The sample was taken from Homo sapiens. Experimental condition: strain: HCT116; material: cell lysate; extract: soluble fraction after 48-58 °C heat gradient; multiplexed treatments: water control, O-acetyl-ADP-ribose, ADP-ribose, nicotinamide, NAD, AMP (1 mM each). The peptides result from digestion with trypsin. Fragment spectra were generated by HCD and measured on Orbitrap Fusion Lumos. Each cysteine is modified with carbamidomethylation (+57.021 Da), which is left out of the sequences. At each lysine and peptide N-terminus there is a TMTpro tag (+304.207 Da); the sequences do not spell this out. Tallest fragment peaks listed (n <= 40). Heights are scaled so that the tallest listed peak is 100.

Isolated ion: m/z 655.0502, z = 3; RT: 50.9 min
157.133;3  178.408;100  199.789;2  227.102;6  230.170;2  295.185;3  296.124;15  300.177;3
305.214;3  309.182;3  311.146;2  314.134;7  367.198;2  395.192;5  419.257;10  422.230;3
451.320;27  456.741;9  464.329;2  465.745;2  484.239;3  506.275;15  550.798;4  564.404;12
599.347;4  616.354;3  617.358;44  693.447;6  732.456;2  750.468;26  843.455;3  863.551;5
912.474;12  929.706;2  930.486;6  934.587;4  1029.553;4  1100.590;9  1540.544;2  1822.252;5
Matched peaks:
  451.320 y1
  564.404 y2
  693.447 y3
  750.468 y4
  863.551 y5
  934.587 y6
  419.257 b1
  617.358 b3
  843.455 b5
  930.486 b6
  1029.553 b7
  1100.590 b8
  732.456 y4-H2O
  599.347 b3-H2O
  912.474 b6-H2O
  227.102 int PE
  296.124 int PES-H2O
  314.134 int PES
  484.239 int PESVA
  305.214 tag ion
Call: NPTPESVAIGELK, confident
Mass error: +0.2 ppm | Intensity explained: 55% | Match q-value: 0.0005 | Organism: Homo sapiens | Observed mass: 1962.129 Da